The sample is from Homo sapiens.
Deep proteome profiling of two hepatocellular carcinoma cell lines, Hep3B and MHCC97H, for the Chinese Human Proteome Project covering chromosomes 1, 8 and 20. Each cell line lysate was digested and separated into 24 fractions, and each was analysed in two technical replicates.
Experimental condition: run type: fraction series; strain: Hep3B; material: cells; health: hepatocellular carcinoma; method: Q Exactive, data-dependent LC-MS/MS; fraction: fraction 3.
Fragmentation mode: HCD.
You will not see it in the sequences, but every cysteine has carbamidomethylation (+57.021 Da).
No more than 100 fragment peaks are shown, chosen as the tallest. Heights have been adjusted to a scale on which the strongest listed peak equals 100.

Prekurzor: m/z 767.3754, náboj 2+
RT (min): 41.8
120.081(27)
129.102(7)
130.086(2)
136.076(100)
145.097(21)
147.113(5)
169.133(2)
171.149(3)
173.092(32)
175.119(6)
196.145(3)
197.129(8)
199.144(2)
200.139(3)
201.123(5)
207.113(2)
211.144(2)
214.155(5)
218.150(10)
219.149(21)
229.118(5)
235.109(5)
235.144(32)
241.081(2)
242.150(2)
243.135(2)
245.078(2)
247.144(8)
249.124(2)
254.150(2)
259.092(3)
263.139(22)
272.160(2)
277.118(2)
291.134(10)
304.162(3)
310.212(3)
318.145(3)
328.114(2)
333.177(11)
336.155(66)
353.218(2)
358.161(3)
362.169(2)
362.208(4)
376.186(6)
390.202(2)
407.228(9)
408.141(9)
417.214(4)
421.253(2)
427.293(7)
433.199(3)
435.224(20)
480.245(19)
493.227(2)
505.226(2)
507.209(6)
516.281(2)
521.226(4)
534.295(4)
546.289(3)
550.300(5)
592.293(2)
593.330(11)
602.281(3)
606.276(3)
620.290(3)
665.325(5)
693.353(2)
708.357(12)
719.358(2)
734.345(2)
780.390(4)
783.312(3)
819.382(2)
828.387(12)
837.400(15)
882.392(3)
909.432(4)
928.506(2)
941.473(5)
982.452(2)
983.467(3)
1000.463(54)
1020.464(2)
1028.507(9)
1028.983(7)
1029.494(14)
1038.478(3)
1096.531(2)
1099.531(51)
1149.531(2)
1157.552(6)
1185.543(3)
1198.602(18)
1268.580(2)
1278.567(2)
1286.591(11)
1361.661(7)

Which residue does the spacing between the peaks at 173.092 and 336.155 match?
Observed 163.063, residue mass 163.063, matched to tyrosine (Y).

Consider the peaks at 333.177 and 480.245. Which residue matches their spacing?
Here the gap is 147.068, a match for phenylalanine (F) with its residue mass of 147.068.

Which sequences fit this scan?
{"TAYVVYEDIFDAK": "confident, 99%"}

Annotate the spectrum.
120.08 -> Imm-F, 129.10 -> y1-H2O, 130.09 -> y1-NH3, 136.08 -> Imm-Y, 145.10 -> a2, 147.11 -> y1, 171.15 -> int. VV-CO, 173.09 -> b2, 199.14 -> int. VV, 200.14 -> y2-H2O, 201.12 -> y2-NH3, 207.11 -> int. AY-CO, 218.15 -> y2, 229.12 -> int. DI, 235.11 -> int. AY, 235.14 -> int. YV-CO, 245.08 -> int. ED, 263.14 -> int. YV, 318.15 -> b3-H2O, 333.18 -> y3, 336.16 -> b3, 358.16 -> int. EDI, 362.21 -> int. YVV, 407.23 -> a4, 408.14 -> int. YED, 417.21 -> b4-H2O, 435.22 -> b4, 480.25 -> y4, 507.21 -> int. VYED, 516.28 -> b5-H2O, 521.23 -> int. YEDI, 534.30 -> b5, 593.33 -> y5, 708.36 -> y6, 819.38 -> y7-H2O, 837.40 -> y7, 982.45 -> y8-H2O, 1000.46 -> y8, 1099.53 -> y9, 1198.60 -> y10, 1361.66 -> y11
Probable second peptide in the scan: FVEESIYDEFVR, charge 2, m/z 766.87; its peaks: 175.12 -> y1, 247.14 -> b2, 376.19 -> b3, 421.25 -> y3, 505.23 -> b4, 550.30 -> y4, 665.33 -> y5, 828.39 -> y6, 941.47 -> y7, 1028.51 -> y8, 1157.55 -> y9, 1286.59 -> y10